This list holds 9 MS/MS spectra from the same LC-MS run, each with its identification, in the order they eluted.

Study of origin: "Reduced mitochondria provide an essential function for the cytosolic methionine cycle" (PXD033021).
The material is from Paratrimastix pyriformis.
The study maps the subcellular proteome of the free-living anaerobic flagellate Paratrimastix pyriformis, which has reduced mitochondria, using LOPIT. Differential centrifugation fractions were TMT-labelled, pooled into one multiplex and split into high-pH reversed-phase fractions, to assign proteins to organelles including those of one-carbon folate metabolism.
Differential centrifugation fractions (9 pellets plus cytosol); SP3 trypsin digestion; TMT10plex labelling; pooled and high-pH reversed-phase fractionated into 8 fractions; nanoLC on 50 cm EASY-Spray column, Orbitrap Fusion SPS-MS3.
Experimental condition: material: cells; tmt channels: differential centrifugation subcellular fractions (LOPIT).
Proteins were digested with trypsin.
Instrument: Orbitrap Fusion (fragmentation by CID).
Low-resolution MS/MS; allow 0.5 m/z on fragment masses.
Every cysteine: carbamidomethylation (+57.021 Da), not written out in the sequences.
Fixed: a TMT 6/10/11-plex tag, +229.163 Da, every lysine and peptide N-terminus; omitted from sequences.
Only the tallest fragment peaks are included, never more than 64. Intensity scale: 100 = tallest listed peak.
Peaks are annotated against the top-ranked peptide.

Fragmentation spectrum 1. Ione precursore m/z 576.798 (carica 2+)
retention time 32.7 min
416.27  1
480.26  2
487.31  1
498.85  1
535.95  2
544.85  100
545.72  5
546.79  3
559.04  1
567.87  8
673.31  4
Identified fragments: 567.87 is prec-H2O^2+; 673.31 is b5; 480.26 is y4
Sequence: SAVGEGM[Oxidation]TR
Chance of being right: 90%
Modifications: oxidation on M7 | Elemental formula: C43[13C]4H82N13[15N]O17S | Protein match: Vacuolar proton pump subunit B (PAPYR_10012, A0ABQ8U8N5) | Position in protein: 361-369 | Precursor neutral mass: 1151.581 Da

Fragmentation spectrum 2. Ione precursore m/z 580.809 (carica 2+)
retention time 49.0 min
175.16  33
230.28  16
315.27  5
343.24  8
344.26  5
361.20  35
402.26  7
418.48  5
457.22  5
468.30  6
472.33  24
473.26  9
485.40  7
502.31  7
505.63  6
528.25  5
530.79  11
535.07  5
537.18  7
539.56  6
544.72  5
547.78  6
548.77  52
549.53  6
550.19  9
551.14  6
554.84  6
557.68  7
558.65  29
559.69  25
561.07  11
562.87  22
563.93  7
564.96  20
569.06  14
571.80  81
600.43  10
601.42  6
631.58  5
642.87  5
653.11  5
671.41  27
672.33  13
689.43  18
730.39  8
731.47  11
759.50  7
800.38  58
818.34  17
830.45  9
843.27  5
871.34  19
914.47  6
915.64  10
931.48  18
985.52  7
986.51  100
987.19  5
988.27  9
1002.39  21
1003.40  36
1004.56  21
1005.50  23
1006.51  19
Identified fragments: 986.51 is b7; 571.80 is prec-H2O^2+; 800.38 is b5; 361.20 is y3; 175.16 is y1; 671.41 is b4; 472.33 is b2; 871.34 is b6; 689.43 is y6; 818.34 is y7; 600.43 is b3; 473.26 is b2 isotope; 343.24 is b1; 315.27 is a1
Sequence: LEQAEADR
Chance of being right: 99%
Modifications: only the fixed ones | Elemental formula: C45[13C]4H82N13[15N]O18 | Protein match: Uncharacterized protein (PAPYR_306, A0ABQ8UX58) | Position in protein: 471-478 | Precursor neutral mass: 1159.603 Da

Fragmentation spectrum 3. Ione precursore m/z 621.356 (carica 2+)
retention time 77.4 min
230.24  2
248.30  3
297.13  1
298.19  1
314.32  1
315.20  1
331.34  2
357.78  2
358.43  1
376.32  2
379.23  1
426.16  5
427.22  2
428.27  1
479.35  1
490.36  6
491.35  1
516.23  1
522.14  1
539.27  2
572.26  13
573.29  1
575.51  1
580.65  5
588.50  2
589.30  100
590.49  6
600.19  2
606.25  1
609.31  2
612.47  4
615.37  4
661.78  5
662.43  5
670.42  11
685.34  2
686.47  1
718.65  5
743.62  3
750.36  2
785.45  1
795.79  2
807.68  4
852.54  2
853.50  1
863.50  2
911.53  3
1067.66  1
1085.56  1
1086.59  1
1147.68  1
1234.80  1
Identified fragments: 572.26 is b3; 670.42 is y6; 612.47 is prec-H2O^2+; 911.53 is b6; 331.34 is y3; 685.34 is b4; 573.29 is b3 isotope; 686.47 is b4 isotope
Sequence: QVDLPEGVR
Chance of being right: 90%
Modifications: only the fixed ones | Elemental formula: C51[13C]4H93N14[15N]O17 | Protein match: 60S ribosomal protein L23 (PAPYR_3987, A0ABQ8UN69) | Position in protein: 141-149 | Precursor neutral mass: 1240.697 Da

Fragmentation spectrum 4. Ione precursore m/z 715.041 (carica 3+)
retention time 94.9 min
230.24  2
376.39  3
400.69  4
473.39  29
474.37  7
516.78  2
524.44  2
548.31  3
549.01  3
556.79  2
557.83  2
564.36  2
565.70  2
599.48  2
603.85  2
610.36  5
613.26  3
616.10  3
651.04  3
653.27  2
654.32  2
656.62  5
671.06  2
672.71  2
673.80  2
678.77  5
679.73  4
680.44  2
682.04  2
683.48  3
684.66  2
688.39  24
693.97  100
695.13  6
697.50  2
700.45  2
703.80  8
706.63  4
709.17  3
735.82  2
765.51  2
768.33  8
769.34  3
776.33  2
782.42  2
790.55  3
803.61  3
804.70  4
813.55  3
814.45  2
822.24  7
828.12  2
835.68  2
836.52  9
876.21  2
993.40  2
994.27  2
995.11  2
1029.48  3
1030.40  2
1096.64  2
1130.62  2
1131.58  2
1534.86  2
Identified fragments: 693.97 is b9-H2O^2+; 473.39 is y2; 688.39 is y9^2+; 768.33 is b4; 474.37 is y2 isotope; 610.36 is y3; 709.17 is prec-H2O^3+; 376.39 is y1; 769.34 is b4 isotope; 1029.48 is b6; 1096.64 is y7-H2O; 557.83 is y7^2+; 565.70 is b7^2+; 556.79 is b7-H2O^2+; 1030.40 is b6 isotope; 1130.62 is b7
Sequence: YFIDFNTM[Oxidation]QQHPK
Chance of being right: 99%
Modifications: oxidation on M8 | Elemental formula: C93[13C]8H149N21[15N]2O26S | Protein match: WWE domain-containing protein (PAPYR_11311, A0ABQ8U887) | Position in protein: 68-80 | Precursor neutral mass: 2142.101 Da

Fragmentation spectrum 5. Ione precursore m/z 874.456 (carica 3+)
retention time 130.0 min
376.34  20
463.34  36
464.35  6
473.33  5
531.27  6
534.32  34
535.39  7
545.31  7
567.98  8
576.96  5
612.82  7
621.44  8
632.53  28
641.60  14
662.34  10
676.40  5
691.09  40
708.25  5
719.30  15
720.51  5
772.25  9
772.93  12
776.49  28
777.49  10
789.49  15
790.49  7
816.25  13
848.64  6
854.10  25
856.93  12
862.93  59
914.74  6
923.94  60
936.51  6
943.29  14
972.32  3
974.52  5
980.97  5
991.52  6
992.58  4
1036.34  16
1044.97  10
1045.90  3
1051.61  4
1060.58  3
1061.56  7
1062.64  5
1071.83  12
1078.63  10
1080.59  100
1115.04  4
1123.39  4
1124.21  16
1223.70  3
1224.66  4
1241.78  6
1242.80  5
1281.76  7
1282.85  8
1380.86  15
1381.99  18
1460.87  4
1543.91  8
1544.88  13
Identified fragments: 923.94 is b14^2+; 691.09 is b10^2+; 463.34 is y2; 534.32 is y3; 776.49 is y6; 376.34 is y1; 1380.86 is b10; 789.49 is b5; 719.30 is y5; 641.60 is b9^2+; 943.29 is b15-H2O^2+; 816.25 is b12^2+; 777.49 is y6 isotope; 662.34 is y4; 1078.63 is y9; 1044.97 is b17^2+; 772.25 is b11^2+; 1543.91 is b11; 621.44 is y10^2+; 545.31 is b3; 790.49 is b5 isotope; 535.39 is y3 isotope; 1281.76 is b9; 1061.56 is y9-NH3; 1241.78 is y10; 936.51 is b6; 991.52 is y8; 464.35 is y2 isotope; 676.40 is b4; 974.52 is y8-NH3; 1242.80 is y10 isotope; 1062.64 is y9-NH3 isotope; 992.58 is y8 isotope; 1051.61 is b7; 1224.66 is y10-NH3; 1060.58 is y9-H2O; 1223.70 is y10-H2O
Sequence: TTIMIFDTEVYSNTGGQASK
Chance of being right: 99%
Modifications: only the fixed ones | Elemental formula: C109[13C]8H187N25[15N]2O38S | Protein match: Pyruvate:ferredoxin oxidoreductase (PAPYR_7937, A0ABQ8UEB4) | Position in protein: 1009-1028 | Precursor neutral mass: 2620.346 Da

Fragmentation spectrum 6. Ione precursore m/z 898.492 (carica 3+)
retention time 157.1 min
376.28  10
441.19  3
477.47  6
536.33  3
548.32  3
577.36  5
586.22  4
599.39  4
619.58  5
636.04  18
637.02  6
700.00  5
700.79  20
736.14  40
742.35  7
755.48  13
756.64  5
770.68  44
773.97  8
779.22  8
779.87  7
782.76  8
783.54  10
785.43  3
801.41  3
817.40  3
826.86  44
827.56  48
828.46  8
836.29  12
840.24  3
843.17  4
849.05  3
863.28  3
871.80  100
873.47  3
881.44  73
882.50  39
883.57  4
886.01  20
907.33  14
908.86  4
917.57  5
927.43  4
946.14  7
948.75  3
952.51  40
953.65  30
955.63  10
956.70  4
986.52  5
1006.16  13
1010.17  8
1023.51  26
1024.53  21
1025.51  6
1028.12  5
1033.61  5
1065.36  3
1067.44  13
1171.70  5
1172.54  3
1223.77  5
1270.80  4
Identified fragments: 871.80 is b16^2+; 881.44 is y5; 770.68 is b14-H2O^2+; 826.86 is y13^2+ or b15-H2O^2+; 952.51 is y6; 736.14 is b13^2+; 882.50 is y5 isotope; 953.65 is y6 isotope; 1023.51 is y7; 1024.53 is y7 isotope; 700.79 is b12^2+; 636.04 is b11^2+; 907.33 is b17^2+; 755.48 is b6; 836.29 is b15^2+; 376.28 is y1; 955.63 is b8 or b18^2+; 1223.77 is y9; 756.64 is b6 isotope; 1171.70 is b10; 599.39 is b4; 1270.80 is b11; 1172.54 is b10 isotope; 536.33 is y2
Sequence: AAQVGVSLSEVEASIAAPFTCK
Chance of being right: 99%
Modifications: only the fixed ones | Elemental formula: C113[13C]8H199N27[15N]2O37S | Protein match: Cation-transporting ATPase 13A2 (PAPYR_2463, A0ABQ8USG8) | Position in protein: 21-42 | Precursor neutral mass: 2692.454 Da

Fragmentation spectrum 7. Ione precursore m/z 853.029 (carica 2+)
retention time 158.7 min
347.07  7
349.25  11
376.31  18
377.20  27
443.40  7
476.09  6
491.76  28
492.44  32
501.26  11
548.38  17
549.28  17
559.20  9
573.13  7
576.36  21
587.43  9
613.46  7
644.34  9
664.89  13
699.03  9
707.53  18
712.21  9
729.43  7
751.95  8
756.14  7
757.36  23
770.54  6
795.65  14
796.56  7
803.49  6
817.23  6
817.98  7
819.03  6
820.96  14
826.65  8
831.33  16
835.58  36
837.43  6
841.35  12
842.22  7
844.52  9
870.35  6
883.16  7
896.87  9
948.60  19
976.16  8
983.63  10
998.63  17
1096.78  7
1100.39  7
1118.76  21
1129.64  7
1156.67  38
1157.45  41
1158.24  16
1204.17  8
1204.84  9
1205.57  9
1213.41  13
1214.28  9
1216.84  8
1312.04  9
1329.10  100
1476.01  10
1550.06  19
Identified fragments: 1329.10 is y10; 835.58 is y5; 377.20 is b1; 757.36 is b5; 1118.76 is y8; 576.36 is y3; 948.60 is y6; 376.31 is y1; 707.53 is y4; 998.63 is b7; 664.89 is y10^2+; 349.25 is a1; 644.34 is b4; 587.43 is b3; 1216.84 is b9; 1129.64 is b8; 729.43 is a5; 870.35 is b6
Sequence: FPIGLLQMSLK
Chance of being right: 99%
Modifications: only the fixed ones | Elemental formula: C75[13C]8H139N15[15N]2O18S | Protein match: Dynein heavy chain 8 (PAPYR_5947, A0ABQ8ULL9) | Position in protein: 3762-3772 | Precursor neutral mass: 1704.043 Da

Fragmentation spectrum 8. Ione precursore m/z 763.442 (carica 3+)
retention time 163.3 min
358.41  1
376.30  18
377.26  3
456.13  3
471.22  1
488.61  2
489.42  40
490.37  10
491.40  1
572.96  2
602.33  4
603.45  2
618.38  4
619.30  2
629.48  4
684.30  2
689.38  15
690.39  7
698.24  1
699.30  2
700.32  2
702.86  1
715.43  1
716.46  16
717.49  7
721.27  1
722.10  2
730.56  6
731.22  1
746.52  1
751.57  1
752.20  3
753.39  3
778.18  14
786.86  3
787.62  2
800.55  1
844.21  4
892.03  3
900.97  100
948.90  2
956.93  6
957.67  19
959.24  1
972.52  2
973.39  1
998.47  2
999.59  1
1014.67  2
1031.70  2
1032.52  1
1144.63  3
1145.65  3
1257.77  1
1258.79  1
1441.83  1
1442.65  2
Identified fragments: 900.97 is b14^2+; 489.42 is y2; 376.30 is y1; 716.46 is y4; 689.38 is b4; 778.18 is b12-H2O^2+; 490.37 is y2 isotope; 690.39 is b4 isotope; 717.49 is y4 isotope; 730.56 is b11^2+; 629.48 is b9^2+; 602.33 is y3; 844.21 is b13^2+; 618.38 is b3; 377.26 is y1 isotope; 752.20 is y11^2+; 786.86 is b12^2+; 1031.70 is y7; 603.45 is y3 isotope; 1032.52 is y7 isotope
Sequence: QLFAPWGDIDSINIIK
Chance of being right: 99%
Modifications: only the fixed ones | Elemental formula: C102[13C]8H172N22[15N]2O28 | Protein match: RNA-binding protein 39 (PAPYR_8472, A0ABQ8UD27) | Position in protein: 661-676 | Precursor neutral mass: 2287.304 Da

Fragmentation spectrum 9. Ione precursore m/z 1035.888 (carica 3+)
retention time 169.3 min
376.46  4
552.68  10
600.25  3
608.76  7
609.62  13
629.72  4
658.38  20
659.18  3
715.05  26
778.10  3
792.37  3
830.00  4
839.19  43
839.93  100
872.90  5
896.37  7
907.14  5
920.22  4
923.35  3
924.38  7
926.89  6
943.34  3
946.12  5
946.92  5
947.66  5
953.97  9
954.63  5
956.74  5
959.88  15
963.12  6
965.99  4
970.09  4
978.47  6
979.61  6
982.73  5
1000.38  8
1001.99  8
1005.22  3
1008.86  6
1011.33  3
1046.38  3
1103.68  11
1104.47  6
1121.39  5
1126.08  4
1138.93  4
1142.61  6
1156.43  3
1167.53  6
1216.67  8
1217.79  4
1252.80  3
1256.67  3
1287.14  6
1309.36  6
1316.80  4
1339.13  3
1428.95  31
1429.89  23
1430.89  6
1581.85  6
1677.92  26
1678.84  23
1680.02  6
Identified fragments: 839.19 is y15^2+; 1428.95 is b11; 715.05 is b11^2+; 1677.92 is y15; 1429.89 is b11 isotope; 1678.84 is y15 isotope; 658.38 is b10^2+; 1103.68 is b8; 552.68 is b8^2+; 1216.67 is b9; 1001.99 is y18^2+; 1217.79 is b9 isotope
Sequence: EQLLADFGIVLPPPETPTPTQAWEAR
Chance of being right: 90%
Modifications: only the fixed ones | Elemental formula: C140[13C]4H222N33[15N]O42 | Protein match: Uncharacterized protein (PAPYR_3215, A0ABQ8UQ57) | Position in protein: 230-255 | Precursor neutral mass: 3104.642 Da